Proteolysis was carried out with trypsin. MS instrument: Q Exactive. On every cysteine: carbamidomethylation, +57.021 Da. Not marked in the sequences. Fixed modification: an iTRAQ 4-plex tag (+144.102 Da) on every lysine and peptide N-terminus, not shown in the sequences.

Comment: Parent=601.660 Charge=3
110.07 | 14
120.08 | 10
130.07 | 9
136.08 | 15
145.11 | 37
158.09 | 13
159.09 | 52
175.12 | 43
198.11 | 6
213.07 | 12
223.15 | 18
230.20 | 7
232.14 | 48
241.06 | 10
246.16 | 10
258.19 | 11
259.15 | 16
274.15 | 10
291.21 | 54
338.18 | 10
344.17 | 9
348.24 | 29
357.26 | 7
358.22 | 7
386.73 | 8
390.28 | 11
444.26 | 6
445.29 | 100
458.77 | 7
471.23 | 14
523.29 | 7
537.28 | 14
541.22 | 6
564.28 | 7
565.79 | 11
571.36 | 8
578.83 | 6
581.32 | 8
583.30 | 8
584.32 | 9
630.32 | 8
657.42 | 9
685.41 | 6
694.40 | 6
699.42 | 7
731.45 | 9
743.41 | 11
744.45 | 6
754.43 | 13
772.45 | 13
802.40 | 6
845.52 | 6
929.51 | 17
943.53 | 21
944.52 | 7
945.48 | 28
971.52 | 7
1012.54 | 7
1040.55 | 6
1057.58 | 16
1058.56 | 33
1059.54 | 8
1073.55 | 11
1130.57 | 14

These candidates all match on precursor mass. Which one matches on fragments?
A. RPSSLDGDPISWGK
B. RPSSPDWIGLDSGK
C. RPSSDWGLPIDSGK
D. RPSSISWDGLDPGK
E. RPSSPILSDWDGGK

The answer is RPSSISWDGLDPGK, option D. Totals of matched b and y ions: 3 for A, 2 for B, 2 for C, 11 for D and 2 for E.

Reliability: confident
What each peak is: tag ion = 145.11; W immonium = 159.09; y3++ = 223.15; y1+ = 291.21; y2+ = 348.24; b6++ = 386.73; y3+ = 445.29; b8++ = 537.28; b9++ = 565.79; a5+ = 657.42; b5+ = 685.41; a6+ = 744.45; b6-H2O+ = 754.43; b6+ = 772.45; b8+ = 1073.55; b9+ = 1130.57